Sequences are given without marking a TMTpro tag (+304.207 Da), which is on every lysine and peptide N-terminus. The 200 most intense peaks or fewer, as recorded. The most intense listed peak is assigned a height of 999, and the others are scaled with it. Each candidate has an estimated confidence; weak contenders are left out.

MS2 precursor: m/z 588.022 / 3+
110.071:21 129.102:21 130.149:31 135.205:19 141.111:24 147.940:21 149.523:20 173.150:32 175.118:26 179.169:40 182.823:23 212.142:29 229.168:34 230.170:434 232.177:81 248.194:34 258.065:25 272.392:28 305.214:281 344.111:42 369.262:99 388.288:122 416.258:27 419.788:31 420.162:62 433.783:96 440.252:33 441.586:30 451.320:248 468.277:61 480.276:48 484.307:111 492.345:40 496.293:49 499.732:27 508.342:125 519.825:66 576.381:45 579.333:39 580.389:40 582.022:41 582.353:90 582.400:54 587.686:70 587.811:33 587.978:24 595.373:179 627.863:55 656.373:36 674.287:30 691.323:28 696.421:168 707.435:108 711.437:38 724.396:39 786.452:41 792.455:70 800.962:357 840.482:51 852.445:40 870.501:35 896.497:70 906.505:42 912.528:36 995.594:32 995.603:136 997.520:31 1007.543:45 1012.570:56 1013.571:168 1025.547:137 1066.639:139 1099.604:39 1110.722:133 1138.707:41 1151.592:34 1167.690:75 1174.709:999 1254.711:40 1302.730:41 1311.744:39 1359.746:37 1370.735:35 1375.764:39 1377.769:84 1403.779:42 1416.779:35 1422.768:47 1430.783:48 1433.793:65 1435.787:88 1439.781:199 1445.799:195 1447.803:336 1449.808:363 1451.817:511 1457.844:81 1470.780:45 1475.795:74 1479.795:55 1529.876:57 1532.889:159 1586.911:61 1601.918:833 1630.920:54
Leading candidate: KEEATSGK (very strong)
Monoisotopic mass: 1761.0454 Da
Cleavages seen: 7 of 7
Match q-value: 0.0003
Precursor neutral mass: 1761.044 Da
Peak identities: 305.214: whole tag, 451.320: y1, 595.373: y3, 696.421: y4, 1066.639: b4, 1025.547: y7, 995.603: b3, 508.342: y2, 369.262: b1++, 433.783: b2++, 582.353: precursor-NH3+++, 1167.690: b5, 896.497: y6, 627.863: b6++, 582.022: precursor-H2O+++, 1254.711: b6, 1311.744: b7, 656.373: b7++

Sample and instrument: Species sampled: Mus musculus. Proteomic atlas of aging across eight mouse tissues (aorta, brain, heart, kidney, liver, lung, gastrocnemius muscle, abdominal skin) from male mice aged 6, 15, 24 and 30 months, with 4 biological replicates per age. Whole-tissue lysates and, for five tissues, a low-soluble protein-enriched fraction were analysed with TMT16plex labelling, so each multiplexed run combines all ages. Sample details: strain: C57BL/6J; genotype: wild type; mixed in run: ages 6, 15, 24 and 30 months. The proteins underwent trypsin digestion. Data were collected on Orbitrap Fusion Lumos.